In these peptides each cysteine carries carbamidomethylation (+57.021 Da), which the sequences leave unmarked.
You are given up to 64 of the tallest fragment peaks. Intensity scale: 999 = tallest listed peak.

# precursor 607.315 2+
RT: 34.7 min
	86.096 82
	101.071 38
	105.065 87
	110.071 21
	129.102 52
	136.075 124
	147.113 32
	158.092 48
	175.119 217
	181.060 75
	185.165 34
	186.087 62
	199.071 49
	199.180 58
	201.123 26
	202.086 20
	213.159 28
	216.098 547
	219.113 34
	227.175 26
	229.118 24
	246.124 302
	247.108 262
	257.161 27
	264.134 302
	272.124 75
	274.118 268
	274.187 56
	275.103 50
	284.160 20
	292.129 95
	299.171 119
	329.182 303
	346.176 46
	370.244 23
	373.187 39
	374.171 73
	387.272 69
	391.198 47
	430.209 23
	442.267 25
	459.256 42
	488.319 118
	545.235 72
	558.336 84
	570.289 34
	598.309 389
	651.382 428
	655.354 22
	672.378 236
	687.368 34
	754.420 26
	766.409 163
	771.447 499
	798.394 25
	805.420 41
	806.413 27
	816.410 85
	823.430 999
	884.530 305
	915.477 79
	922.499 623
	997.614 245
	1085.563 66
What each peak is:
| m/z | ion |
|---|---|
| 86.096 | imm(L/I) |
| 101.071 | a1 |
| 136.075 | imm(Y) |
| 158.092 | y1-NH3 |
| 175.119 | y1 |
| 185.165 | internal LV-CO |
| 213.159 | internal LV |
| 257.161 | y2-NH3 |
| 264.134 | a2 |
| 272.124 | internal VGD |
| 274.118 | b2-H2O |
| 274.187 | y2 |
| 275.103 | b2-NH3 |
| 292.129 | b2 |
| 370.244 | y3-NH3 |
| 373.187 | b3-H2O |
| 374.171 | b3-NH3 |
| 387.272 | y3 |
| 391.198 | b3 |
| 430.209 | b4-H2O |
| 488.319 | y4 |
| 545.235 | b5-H2O |
| 598.309 | precursor-H2O++ |
| 651.382 | y5 |
| 766.409 | y6 |
| 805.420 | y7-H2O |
| 823.430 | y7 |
| 922.499 | y8 |
| 1085.563 | y9 |
Best candidate: QYVGDYTLVR, 0.99
Molecular formula: C55H84N14O17
Cleavages seen: 9 of 9
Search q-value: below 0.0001
Precursor neutral mass: 1212.615 Da
Looks chimeric with: SQLIVNGNVIR, charge 2, m/z 606.86; its peaks: b2 216.098, b3 329.182, b4 442.267, y5 558.336, y6 672.378, y7 771.447, y8 884.530, y9 997.614

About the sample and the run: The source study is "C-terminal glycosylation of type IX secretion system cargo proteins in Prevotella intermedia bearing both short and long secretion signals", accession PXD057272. The sample is from Prevotella intermedia ATCC 25611 = DSM 20706. The sample: strain: ATCC 25611; medium: brain-heart infusion and tryptic soy broth with hemin, vitamin K and cysteine; time: 24 h growth. Proteolysis was carried out with trypsin. Acquisition instrument: Orbitrap Fusion Lumos.